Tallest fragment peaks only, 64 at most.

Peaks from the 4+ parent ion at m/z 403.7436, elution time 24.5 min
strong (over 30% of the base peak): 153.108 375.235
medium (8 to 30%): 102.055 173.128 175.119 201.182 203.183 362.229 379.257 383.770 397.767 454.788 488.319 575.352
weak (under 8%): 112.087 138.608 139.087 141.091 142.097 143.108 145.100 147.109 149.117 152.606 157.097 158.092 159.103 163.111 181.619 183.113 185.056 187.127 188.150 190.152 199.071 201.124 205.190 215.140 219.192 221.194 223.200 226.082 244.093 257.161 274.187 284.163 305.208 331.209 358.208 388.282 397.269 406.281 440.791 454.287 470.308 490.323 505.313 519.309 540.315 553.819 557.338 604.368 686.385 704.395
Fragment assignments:
175.119 y1 +R
274.187 y2 +V
375.235 y3 +T
488.319 y4 +L
575.352 y5 +S
704.395 y6 +E
362.229 b1 +(+304.21)-G
397.767 b2²⁺ +K(+304.21)
454.788 b3²⁺ +N
519.309 b4²⁺ +E
158.092 y1-NH3
257.161 y2-NH3
358.208 y3-NH3
470.308 y4-H2O
557.338 y5-H2O
686.385 y6-H2O
553.819 b5-H2O²⁺
102.055 immonium E
112.087 immonium R-NH3
Best candidate: (+304.21)-GK(+304.21)NESLTVR [secure]
Modifications: an iTRAQ 8-plex tag on the N-terminus and an iTRAQ 8-plex tag on K2; Chemical formula: C55[13C]14H122N20[15N]2O21; Precursor error: -7.0 ppm; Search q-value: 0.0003; Order taken from the database: none

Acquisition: Sample origin: Capra hircus. Experimental condition: strain: Anhui white goat; material: ovary; itraq mix: prepubertal and pubertal ovaries. The digestion used trypsin. The data come from Q Exactive HF.